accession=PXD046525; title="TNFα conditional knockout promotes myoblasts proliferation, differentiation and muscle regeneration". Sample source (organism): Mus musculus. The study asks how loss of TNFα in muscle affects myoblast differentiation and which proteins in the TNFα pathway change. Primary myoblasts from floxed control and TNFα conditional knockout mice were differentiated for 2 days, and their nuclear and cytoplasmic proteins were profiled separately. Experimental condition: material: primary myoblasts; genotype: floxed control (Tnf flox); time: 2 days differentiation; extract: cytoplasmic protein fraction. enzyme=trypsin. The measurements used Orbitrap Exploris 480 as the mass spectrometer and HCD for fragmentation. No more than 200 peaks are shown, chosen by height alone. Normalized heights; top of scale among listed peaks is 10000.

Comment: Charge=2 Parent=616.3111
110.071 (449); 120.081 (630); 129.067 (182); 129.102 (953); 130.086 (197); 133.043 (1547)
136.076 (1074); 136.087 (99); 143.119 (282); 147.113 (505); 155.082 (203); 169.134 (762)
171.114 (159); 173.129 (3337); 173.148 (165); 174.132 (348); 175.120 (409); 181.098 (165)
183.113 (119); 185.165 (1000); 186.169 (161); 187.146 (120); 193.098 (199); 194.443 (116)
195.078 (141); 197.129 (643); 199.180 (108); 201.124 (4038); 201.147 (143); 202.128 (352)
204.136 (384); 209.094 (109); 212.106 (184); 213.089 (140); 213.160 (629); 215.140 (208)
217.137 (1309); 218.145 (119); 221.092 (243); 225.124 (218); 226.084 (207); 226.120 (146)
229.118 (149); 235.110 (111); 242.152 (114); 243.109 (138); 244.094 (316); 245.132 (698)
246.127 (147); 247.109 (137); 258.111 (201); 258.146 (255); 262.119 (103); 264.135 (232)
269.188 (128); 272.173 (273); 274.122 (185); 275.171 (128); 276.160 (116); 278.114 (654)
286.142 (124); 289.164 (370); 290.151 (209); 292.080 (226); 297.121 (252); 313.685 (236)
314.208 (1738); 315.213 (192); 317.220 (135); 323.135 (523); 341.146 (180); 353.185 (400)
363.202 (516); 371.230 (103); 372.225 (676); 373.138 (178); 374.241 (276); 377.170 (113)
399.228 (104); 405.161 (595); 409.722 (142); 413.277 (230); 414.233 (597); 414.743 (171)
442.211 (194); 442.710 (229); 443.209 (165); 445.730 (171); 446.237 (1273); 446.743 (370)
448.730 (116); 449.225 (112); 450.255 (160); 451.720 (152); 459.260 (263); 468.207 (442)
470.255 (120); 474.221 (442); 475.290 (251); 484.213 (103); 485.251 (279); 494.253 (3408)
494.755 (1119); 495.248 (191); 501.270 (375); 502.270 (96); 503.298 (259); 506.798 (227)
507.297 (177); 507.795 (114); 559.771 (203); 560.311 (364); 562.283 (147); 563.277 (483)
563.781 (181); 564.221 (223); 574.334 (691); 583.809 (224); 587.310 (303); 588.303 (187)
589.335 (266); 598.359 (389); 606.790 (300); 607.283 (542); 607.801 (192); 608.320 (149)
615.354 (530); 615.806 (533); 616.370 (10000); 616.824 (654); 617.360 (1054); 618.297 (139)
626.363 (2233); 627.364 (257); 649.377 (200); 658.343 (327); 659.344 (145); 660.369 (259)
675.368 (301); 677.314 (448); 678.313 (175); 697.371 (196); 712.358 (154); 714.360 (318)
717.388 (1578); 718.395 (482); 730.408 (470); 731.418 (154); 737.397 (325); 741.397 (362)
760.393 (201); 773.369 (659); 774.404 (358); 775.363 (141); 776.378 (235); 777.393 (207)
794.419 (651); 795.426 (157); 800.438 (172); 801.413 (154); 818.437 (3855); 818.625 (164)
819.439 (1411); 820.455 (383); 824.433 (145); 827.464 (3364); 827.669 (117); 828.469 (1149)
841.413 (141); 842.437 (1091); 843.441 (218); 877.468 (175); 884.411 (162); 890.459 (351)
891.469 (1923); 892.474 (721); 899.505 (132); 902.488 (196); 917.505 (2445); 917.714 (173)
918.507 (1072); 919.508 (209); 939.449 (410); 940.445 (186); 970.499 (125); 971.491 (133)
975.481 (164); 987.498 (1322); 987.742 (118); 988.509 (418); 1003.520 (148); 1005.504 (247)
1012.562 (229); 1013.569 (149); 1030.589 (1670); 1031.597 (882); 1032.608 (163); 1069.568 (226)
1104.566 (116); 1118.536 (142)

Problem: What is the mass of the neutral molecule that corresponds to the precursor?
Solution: Using (m/z − 1.00728) × 2, the mass is 1230.608 Da.

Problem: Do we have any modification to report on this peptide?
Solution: Yes, record carbamidomethylation on C3.

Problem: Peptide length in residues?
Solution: Peptide length = 12 residues.

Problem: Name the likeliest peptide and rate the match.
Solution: IMC[Carbamidomethyl]PGLTSPGAK, 0.99

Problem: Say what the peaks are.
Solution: 129.10 y1-H2O, 130.09 y1-NH3, 133.04 immonium C(cam), 147.11 y1, 201.12 y2-NH3, 202.13 y2-NH3 13C, 217.14 a2, 226.12 int(PGA), 245.13 b2, 258.15 y3-NH3, 275.17 y3, 286.14 int(TSP), 372.23 y4, 377.17 a3, 405.16 b3, 414.23 y9^2+, 459.26 y5, 484.21 b4-H2O, 485.25 y10-H2O^2+, 494.25 y10^2+, 494.76 y10^2+ 13C, 559.77 y11^2+, 560.31 y6, 607.80 parent-NH3^2+, 730.41 y8, 731.42 y8 13C, 773.37 b7, 827.46 y9, 828.47 y9 13C, 939.45 b9-H2O, 940.45 b9-H2O 13C, 987.50 y10, 988.51 y10 13C, 1118.54 y11

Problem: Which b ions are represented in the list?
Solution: b2, b3 and b7.

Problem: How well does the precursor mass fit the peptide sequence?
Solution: The theoretical value, m/z 616.3123, yields a relative error of -2.0 ppm.